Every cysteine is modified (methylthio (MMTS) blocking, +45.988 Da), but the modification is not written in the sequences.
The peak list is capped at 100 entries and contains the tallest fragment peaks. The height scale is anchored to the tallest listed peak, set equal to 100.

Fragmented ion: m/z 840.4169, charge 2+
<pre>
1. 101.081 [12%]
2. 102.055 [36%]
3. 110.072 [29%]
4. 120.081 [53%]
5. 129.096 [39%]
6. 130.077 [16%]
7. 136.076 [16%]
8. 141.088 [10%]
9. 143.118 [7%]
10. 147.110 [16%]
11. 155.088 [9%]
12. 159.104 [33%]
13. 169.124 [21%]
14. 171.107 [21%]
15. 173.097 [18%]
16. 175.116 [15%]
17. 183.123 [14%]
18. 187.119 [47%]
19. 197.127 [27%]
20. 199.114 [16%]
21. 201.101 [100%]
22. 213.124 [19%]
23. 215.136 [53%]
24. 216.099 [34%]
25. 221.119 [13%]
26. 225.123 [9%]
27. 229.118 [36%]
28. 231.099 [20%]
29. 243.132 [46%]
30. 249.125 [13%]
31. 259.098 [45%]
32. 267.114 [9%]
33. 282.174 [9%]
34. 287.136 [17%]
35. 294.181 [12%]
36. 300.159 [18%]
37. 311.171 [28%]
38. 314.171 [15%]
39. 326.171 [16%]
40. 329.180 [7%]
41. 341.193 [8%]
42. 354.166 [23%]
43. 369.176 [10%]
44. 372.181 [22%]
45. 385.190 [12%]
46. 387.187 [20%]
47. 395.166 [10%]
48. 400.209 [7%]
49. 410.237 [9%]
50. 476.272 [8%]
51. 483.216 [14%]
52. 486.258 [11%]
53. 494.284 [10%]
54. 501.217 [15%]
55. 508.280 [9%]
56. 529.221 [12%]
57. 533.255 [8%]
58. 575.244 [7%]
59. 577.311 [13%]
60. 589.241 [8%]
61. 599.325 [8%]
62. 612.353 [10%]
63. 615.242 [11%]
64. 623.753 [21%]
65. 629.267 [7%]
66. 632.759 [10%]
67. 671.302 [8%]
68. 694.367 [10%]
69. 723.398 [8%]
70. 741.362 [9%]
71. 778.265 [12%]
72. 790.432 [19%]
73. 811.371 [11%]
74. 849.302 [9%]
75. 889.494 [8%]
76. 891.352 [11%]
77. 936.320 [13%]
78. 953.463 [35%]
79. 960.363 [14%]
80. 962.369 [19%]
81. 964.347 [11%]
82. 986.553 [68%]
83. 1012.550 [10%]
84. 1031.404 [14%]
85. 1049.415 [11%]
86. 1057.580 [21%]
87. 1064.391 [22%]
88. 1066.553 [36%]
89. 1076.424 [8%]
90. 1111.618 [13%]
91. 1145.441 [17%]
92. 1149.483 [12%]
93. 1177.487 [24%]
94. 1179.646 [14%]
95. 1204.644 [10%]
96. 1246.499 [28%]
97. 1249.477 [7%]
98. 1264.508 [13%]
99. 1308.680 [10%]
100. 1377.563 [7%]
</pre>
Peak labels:
- 294.18: y2+
- 723.40: y6+
- 953.46: y8+
- 1066.55: y9+
- 1179.65: y10+
- 1308.68: y11+
- 259.10: b2+
- 372.18: b3+
- 501.22: b4+
- 354.17: b3-H2O+
- 483.22: b4-H2O+
- 102.06: a1+
- 231.10: a2+
- 120.08: F immonium
ID: EELELLDDTNTIFK (confidence 90%)
Modified residues: none
Formula: C74H118N16O28
Intensity explained: 19%
Cleavages seen: 7 of 13
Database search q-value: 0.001
Protein: Prefoldin subunit 6 (PFDN6, A0A8V0X6F4)
Protein positions: 81-94
Observed mass: 1678.819 Da
Likely interfering peptide: VETGVLKPGMVVTFAPVNVTTEVK, charge 3, m/z 839.13; its peaks: b2+ 229.12, b4+ 387.19, y4+ 476.27, b5+ 486.26, y7+ 790.43, y9+ 986.55

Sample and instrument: Taxonomy: Gallus gallus. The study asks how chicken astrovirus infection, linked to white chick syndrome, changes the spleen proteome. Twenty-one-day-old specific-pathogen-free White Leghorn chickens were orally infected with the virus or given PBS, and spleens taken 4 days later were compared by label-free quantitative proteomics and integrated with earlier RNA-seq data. Recorded for this sample: strain: specific-pathogen-free White Leghorn; material: spleen; time: 4 days post-infection. For digestion, trypsin was used. Instrument: Q Exactive.